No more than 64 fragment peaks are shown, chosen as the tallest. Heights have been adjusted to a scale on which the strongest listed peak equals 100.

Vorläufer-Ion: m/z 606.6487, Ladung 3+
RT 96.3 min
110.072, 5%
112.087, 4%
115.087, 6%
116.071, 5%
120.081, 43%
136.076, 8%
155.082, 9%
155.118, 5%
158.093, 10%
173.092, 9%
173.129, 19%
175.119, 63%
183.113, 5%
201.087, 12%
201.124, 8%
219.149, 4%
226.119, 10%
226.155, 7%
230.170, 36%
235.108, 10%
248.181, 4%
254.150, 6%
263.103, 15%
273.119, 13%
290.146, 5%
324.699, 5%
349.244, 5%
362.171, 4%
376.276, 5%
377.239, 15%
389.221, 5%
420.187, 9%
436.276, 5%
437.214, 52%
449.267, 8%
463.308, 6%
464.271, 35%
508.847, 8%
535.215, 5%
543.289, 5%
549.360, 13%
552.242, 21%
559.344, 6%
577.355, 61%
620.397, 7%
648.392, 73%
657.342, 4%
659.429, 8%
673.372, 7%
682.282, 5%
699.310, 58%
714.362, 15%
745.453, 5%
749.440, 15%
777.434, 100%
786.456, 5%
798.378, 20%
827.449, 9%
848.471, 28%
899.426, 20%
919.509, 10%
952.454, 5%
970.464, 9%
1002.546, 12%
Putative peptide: (tmt)-FSLAEAATVFDFDR, probability 99%
Molecular formula: C81[13C]4H125N18[15N]O25
Share of listed intensity explained: 85%
Bonds covered: 13 of 13
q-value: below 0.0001
Protein: Glutamate--tRNA ligase (gltX, Q8L1E5)
Taxon: Synechococcus elongatus
Fragment assignments:
  777.434 b5
  648.392 b4
  175.119 y1
  577.355 b3
  699.310 y5
  437.214 y3
  120.081 immonium F
  230.170 whole tag
  464.271 b2
  848.471 b6
  552.242 y4
  899.426 y7
  798.378 y6
  173.129 internal SL-CO
  263.103 internal FD
  749.440 a5
  377.239 b1
  549.360 a3
  273.119 y2-NH3
  201.087 internal AE
  1002.546 b8-H2O
  158.093 y1-NH3
  235.108 internal FD-CO
  919.509 b7
  155.082 internal AT-H2O
  420.187 y3-NH3
  173.092 internal AT
  970.464 y8
  201.124 internal SL
  620.397 a4
  559.344 b3-H2O
  682.282 y5-NH3
  183.113 internal SL-H2O
  436.276 a2
  290.146 y2
  952.454 y8-H2O
  349.244 a1
  535.215 y4-NH3
  112.087 immonium R-NH3
  362.171 internal VFD

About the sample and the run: The sample material stems from Synechococcus elongatus PCC 7942 = FACHB-805. The sample: strain: PCC 7942; method: TMT labelling, nanoLC-MS/MS Q Exactive HF-X, HCD DDA; mixed conditions: uninduced, 2 h induced, 4 h induced degron system (3 replicates each). For digestion, trypsin was used.